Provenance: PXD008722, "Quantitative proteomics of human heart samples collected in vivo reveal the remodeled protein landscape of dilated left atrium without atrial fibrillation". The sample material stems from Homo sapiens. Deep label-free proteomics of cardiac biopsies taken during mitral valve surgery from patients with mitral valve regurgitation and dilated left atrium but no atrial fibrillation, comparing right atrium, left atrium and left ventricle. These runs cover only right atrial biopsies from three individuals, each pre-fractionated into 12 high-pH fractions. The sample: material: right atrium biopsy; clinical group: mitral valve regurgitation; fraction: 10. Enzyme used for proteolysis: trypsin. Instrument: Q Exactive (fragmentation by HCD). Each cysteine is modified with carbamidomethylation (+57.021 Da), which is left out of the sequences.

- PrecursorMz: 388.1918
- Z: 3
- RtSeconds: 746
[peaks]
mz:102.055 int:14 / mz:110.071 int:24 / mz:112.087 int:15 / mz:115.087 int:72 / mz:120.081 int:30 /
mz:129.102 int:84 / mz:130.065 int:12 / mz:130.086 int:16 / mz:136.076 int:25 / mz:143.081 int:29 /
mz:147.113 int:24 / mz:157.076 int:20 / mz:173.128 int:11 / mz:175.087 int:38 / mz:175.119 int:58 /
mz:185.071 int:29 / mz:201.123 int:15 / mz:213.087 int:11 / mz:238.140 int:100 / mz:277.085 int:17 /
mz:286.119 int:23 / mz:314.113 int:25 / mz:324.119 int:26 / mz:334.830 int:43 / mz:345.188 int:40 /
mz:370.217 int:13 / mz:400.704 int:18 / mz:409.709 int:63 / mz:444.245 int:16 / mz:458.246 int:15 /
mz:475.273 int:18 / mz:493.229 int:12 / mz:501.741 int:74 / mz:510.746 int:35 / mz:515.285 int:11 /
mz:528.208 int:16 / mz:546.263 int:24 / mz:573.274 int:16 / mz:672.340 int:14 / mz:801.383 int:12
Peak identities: 175.12 y1 | 475.27 y4 | 238.14 y4++ | 345.19 y6++ | 409.71 y7++ | 510.75 y8++ | 546.26 y9++ | 143.08 b2 | 458.25 y4-NH3 | 672.34 y6-NH3 | 801.38 y7-NH3 | 400.70 y7-H2O++ | 501.74 y8-H2O++ | 115.09 a2 | 102.06 E immonium | 112.09 R-NH3 immonium
Possible peptides: {"AAW(+15.99)EVDSGRR": "fairly confident"}
Mods: oxidation on W3
Calculated mass: 1161.5527 Da
Explained intensity: 52%
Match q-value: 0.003
Measured neutral mass: 1161.554 Da
Order taken from the database: V5-D6, S7-R9